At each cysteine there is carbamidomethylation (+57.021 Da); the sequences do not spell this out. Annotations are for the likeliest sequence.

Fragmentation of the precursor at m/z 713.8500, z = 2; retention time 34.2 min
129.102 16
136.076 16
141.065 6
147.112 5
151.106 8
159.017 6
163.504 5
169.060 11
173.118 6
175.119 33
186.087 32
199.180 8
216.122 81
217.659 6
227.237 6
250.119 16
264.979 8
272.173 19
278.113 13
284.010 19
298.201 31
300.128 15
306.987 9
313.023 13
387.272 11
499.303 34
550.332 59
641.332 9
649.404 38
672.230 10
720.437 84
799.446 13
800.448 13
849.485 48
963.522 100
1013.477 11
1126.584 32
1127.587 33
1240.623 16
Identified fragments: Imm-Y 136.076, b(2)-NH3 169.060, y(1) 175.119, b(2) 186.087, internal-NY-CO 250.119, internal-NY 278.113, b(3) 300.128, y(3) 387.272, y(4) 550.332, y(5) 649.404, y(6) 720.437, y(7) 849.485, y(8) 963.522, y(9) 1126.584, y(9) M+1 1127.587, y(10) 1240.623
Top hit: ANNYNEAVYLVR isolated at M+1 (toss-up); ANN(+0.98)YNEAVYLVR (long shot); AN(+0.98)NYNEAVYLVR (long shot)
Source protein: Nuclear cap-binding protein subunit 1 (NCBP1, Q09161) | Position in protein: 118-129 | Species: Homo sapiens

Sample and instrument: Derived from Homo sapiens. For digestion, trypsin was used. Fragmentation used: HCD.